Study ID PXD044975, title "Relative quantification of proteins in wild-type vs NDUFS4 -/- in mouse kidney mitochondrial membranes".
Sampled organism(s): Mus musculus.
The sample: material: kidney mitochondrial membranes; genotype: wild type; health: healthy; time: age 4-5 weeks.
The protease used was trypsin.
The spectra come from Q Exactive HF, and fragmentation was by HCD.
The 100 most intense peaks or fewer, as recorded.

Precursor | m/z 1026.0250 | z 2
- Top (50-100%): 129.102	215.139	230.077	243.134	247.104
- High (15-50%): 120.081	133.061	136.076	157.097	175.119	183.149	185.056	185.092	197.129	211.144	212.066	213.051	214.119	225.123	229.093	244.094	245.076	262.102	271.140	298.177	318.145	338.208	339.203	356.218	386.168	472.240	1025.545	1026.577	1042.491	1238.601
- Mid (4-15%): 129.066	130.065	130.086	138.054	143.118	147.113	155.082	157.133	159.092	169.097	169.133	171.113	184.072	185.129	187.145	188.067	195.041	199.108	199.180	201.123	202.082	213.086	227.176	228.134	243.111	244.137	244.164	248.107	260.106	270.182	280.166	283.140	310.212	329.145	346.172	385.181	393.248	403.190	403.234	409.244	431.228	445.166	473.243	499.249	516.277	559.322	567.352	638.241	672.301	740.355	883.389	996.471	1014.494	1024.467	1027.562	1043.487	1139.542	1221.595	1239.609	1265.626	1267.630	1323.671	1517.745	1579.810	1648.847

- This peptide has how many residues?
  The peptide has 19 residues.

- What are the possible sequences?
  ELLASEDFHPVPSIIGVNN [0.99]

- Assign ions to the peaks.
  120.081	imm(F)
133.061	y1
215.139	a2
225.123	b2-H2O
229.093	y2-H2O
230.077	y2-NH3
243.134	b2
244.137	b2 13C
247.104	y2
248.107	y2 13C
270.182	IGV internal
271.140	GVN internal
280.166	PSI-H2O internal
298.177	PSI internal
329.145	y3-NH3
338.208	b3-H2O
346.172	y3
356.218	b3
385.181	y4-H2O
386.168	y4-NH3
403.190	y4
409.244	b4-H2O
499.249	y5-NH3
516.277	y5
567.352	PSIIGV internal
740.355	b7-H2O
1014.494	a9
1042.491	b9
1043.487	b9 13C
1139.542	b10
1238.601	b11
1239.609	b11 13C
1517.745	b14-H2O
1648.847	b15

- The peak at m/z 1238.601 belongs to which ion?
  That's b11 at m/z 1238.601, in other words the first 11 residues (ELLASEDFHPV), charge 1+.

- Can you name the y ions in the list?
  y1, y2, y3, y4 and y5.

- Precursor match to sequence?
  Compared with the calculated m/z (1026.0258), the error amounts to -0.8 ppm.